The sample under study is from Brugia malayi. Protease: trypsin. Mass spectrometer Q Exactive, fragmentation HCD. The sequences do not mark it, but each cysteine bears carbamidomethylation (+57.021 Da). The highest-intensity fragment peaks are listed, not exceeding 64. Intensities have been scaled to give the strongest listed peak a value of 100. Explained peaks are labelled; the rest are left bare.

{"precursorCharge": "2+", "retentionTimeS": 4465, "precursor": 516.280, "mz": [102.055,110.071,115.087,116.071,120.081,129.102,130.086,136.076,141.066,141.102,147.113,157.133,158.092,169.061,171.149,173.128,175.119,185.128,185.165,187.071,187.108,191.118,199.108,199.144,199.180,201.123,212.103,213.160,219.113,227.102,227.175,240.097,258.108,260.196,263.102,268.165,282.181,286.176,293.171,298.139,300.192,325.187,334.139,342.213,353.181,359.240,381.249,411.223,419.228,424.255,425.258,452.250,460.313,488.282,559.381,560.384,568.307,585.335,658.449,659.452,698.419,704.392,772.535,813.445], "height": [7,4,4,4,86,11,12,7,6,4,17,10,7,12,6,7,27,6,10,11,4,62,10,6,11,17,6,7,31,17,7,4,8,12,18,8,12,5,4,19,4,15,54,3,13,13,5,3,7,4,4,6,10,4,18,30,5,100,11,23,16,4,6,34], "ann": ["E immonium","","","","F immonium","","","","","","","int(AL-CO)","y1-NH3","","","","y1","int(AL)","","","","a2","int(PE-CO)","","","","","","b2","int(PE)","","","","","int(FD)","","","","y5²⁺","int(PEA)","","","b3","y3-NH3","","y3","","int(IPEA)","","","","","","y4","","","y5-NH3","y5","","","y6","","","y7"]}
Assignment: AFDIPEALR
Reliability: firm, 99%
Modifications: none
Elemental formula: C47H74N12O14
Backbone bonds with an ion: 6 of 8
Species: Brugia malayi
Measured neutral mass: 1030.545 Da
Probably co-isolated: EGALVVSLIK [z=2] - y1 147.11, b2 187.07, b3 258.11, y2 260.20, y4 460.31, y5 559.38, y6 658.45